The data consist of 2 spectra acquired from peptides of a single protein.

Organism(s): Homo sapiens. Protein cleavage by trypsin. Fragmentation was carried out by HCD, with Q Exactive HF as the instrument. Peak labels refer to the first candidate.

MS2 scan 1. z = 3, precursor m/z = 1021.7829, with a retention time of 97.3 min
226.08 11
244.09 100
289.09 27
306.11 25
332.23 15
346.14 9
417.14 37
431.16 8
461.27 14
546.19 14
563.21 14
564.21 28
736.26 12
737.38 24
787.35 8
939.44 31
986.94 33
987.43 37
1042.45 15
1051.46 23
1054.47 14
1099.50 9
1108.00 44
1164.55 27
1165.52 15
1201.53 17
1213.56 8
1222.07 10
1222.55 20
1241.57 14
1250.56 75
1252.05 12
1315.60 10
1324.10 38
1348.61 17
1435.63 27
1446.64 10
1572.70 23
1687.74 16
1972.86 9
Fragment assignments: {"y3": 332.23, "y4": 461.27, "y6": 737.38, "y8": 939.44, "y9": 1054.47, "y10": 1201.53, "y11": 1348.61, "y12": 1435.63, "y13": 1572.70, "y14": 1687.74, "y17": 1972.86, "y17²⁺": 986.94, "y18²⁺": 1051.46, "y19²⁺": 1108.00, "y20²⁺": 1164.55, "y21²⁺": 1222.07, "y22²⁺": 1250.56, "y23²⁺": 1324.10, "b2": 289.09, "b3": 417.14, "b4": 564.21, "b6": 736.26, "y18-H2O²⁺": 1042.45, "y19-NH3²⁺": 1099.50, "y21-NH3²⁺": 1213.56, "y22-H2O²⁺": 1241.57, "y23-NH3²⁺": 1315.60, "int DQ": 244.09}
Proposed peptide: [Acetyl]-MDQFGDILEGEVDHSFFDSDFEEGKK
Estimated confidence: confident

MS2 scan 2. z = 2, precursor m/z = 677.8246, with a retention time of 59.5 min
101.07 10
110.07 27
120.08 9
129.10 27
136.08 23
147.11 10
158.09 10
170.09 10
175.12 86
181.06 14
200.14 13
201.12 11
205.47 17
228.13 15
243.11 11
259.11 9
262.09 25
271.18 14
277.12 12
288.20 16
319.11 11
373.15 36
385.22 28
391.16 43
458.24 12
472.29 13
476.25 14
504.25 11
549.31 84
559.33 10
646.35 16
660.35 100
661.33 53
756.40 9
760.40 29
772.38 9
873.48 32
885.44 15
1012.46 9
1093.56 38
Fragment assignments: {"y1": 175.12, "y4": 472.29, "y5": 559.33, "y6": 646.35, "y7": 760.40, "y8": 873.48, "y10": 1093.56, "b2": 262.09, "b3": 319.11, "y1-NH3": 158.09, "immonium Y": 136.08}
Proposed peptide: NM[Oxidation]GYLNSSPLSR
Estimated confidence: confident

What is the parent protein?
Cilia- and flagella-associated protein 97 (CFAP97, Q9P2B7).

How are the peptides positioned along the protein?
MDQFGDILEGEVDHSFFDSDFEEGKK (1-26), NMGYLNSSPLSR (467-478).

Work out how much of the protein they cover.
Coverage by residue: 38 of 532 (7%).